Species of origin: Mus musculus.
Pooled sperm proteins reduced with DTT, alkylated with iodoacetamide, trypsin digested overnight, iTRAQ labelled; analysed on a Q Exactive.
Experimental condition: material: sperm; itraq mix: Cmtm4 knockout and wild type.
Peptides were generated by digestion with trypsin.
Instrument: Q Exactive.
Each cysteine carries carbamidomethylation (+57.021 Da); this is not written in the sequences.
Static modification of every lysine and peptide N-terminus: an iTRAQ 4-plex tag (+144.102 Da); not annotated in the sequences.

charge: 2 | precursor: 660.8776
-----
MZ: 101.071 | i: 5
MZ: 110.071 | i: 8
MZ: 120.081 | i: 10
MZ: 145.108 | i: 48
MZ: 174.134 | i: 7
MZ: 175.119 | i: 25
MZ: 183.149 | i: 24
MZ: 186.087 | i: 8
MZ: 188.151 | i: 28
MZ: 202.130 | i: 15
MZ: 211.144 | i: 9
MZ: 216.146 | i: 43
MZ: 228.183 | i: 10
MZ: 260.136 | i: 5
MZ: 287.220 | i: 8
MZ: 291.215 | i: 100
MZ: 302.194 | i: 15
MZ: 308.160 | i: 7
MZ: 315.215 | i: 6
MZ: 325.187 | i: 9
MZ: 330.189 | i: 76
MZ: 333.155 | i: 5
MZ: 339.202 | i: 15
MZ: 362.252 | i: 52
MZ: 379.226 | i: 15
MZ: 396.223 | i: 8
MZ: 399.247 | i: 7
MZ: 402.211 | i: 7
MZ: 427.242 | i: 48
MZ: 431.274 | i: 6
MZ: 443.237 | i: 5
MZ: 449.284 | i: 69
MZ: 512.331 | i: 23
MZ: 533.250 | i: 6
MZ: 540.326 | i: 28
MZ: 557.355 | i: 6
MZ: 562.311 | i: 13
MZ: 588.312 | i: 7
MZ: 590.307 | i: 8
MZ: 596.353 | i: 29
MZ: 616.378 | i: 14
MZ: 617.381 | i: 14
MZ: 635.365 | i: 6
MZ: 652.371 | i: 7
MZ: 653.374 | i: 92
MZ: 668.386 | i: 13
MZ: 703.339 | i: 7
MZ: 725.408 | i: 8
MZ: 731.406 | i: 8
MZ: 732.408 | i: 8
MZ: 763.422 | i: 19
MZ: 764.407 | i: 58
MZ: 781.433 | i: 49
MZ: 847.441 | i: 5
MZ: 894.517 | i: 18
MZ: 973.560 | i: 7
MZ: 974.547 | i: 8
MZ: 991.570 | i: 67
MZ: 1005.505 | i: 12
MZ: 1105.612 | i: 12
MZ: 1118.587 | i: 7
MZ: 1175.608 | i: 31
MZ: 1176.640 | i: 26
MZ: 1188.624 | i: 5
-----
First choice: ANPIQGFSAK - 0.99
Mods: only the fixed ones
Molecular formula: C54[13C]6H97N15[15N]2O16
Monoisotopic mass: 1319.7441 Da
Precursor error: -2.6 ppm
Explained intensity: 78%
Cleavages seen: 9 of 9
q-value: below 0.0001
From protein: Cytochrome c oxidase subunit 4 isoform 1, mitochondrial (Cox4i1, P19783)
Position in protein: 150-159
Taxon: Mus musculus
Measured neutral mass: 1319.741 Da
Order taken from the database: none
Peaks accounted for: 291.22 -> y1; 362.25 -> y2; 449.28 -> y3; 596.35 -> y4; 653.37 -> y5; 781.43 -> y6; 894.52 -> y7; 991.57 -> y8; 1105.61 -> y9; 216.15 -> b1; 330.19 -> b2; 427.24 -> b3; 540.33 -> b4; 668.39 -> b5; 725.41 -> b6; 431.27 -> y3-H2O; 635.37 -> y5-H2O; 763.42 -> y6-H2O; 764.41 -> y6-NH3; 973.56 -> y8-H2O; 974.55 -> y8-NH3; 188.15 -> a1; 302.19 -> a2; 399.25 -> a3; 512.33 -> a4; 652.37 -> precursor-NH3²⁺; 183.15 -> int PI-CO; 186.09 -> int QG; 211.14 -> int PI; 325.19 -> int NPI; 333.16 -> int QGF; 339.20 -> int PIQ; 396.22 -> int PIQG; 101.07 -> immonium Q; 120.08 -> immonium F; 145.11 -> cleaved tag